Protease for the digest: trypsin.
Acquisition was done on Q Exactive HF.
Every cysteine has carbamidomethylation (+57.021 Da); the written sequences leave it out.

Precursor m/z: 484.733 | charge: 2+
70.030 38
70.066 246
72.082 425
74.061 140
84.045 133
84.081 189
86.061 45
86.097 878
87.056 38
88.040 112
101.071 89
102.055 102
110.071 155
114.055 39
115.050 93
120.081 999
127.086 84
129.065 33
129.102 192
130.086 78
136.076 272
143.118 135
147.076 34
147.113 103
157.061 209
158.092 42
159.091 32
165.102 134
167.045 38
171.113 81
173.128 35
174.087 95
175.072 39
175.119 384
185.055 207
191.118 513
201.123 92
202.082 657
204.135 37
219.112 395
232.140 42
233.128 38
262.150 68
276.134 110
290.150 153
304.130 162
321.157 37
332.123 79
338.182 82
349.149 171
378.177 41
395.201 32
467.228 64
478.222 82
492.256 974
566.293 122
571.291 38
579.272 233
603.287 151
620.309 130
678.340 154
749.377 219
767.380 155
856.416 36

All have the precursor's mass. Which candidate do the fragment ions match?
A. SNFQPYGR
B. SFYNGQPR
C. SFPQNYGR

Option A, SNFQPYGR. Match counts for b and y ions: 8 for A, 2 for B and 3 for C.

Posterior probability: 99%
Explained peaks: imm F 120.081; y4 492.256; b2 202.082; y1 175.119; imm Y 136.076; imm P 70.066; b2-NH3 185.055; b3 349.149; y6 767.380; y5-NH3 603.287; imm Q-NH3 84.045; y5 620.309; int. FQ 276.134; a2 174.087; imm Q 101.071; b3-NH3 332.123; y2 232.140; y1-NH3 158.092; y3-NH3 378.177; imm N 87.056; a3 321.157; y3 395.201
Likely co-fragmented peptide: AFAVTSESR/2 at m/z 484.25, with b2 219.112; y2 262.150; b3 290.150; y4 478.222; y5 579.272; y6 678.340; y7 749.377